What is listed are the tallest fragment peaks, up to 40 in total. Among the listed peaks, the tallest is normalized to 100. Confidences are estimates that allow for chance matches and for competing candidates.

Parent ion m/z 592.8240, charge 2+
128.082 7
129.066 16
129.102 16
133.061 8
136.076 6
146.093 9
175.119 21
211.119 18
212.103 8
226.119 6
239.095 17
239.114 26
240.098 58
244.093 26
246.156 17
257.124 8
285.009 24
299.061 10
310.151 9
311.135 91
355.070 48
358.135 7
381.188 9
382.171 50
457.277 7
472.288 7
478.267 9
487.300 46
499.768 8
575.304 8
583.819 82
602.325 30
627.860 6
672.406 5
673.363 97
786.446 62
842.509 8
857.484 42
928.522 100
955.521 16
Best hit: QQAALADQLAR
Estimated probability: 0.99
Formula: C49H85N17O17; Precursor error: +2.1 ppm; Share of listed intensity explained: 74%; Protein match: NAD(P) transhydrogenase subunit alpha part 1 (THSYN_28145, A0A2K8UFU4); Protein positions: 238-248; Taxon: Candidatus Thiodictyon
Annotated peaks: y1 = 175.119 | y2 = 246.156 | y4 = 487.300 | y5 = 602.325 | y6 = 673.363 | y7 = 786.446 | y8 = 857.484 | y9 = 928.522 | b2 = 257.124 | b2-H2O = 239.114 | b2-NH3 = 240.098 | b3-H2O = 310.151 | b3-NH3 = 311.135 | b4-H2O = 381.188 | b4-NH3 = 382.171 | prec-H2O^2 = 583.819 | int. DQ = 244.093

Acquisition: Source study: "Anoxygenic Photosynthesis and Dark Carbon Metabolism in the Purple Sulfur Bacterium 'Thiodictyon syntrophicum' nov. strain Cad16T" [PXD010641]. Organism of origin: Candidatus Thiodictyon syntrophicum str. Cad16. Digestion: trypsin. Mass spectrometer Q Exactive, fragmentation HCD.